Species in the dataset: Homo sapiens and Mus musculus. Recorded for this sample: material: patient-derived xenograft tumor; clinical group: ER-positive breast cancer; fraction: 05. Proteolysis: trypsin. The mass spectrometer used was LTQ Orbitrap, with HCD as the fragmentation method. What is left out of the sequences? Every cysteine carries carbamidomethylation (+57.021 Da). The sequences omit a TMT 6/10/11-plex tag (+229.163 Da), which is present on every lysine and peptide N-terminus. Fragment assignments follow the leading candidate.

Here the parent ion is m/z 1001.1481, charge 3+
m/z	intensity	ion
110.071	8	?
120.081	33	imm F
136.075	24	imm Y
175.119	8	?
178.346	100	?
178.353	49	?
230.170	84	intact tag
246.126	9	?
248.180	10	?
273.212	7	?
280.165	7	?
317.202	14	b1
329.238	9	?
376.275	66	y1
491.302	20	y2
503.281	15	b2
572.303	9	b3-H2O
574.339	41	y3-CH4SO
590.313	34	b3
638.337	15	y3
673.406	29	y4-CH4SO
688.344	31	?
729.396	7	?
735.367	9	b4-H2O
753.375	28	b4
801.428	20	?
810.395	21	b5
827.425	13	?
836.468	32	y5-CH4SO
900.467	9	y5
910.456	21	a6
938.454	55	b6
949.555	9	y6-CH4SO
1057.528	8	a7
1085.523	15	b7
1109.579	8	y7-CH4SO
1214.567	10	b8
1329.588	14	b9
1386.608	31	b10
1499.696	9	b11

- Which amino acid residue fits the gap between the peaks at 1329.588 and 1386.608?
  The distance between the peaks is 57.020, which fits the residue mass of glycine (G), 57.021.

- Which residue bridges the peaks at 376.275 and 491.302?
  The difference is 115.027, which corresponds to aspartate (D), residue mass 115.027.

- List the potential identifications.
  SWSYGQFEDGILDTCLYVM(+15.99)DK
Confidence in the match: 99%
Competing matches: none in contention

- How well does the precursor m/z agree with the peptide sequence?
  Error -2.2 ppm vs. calculated m/z 1001.1503.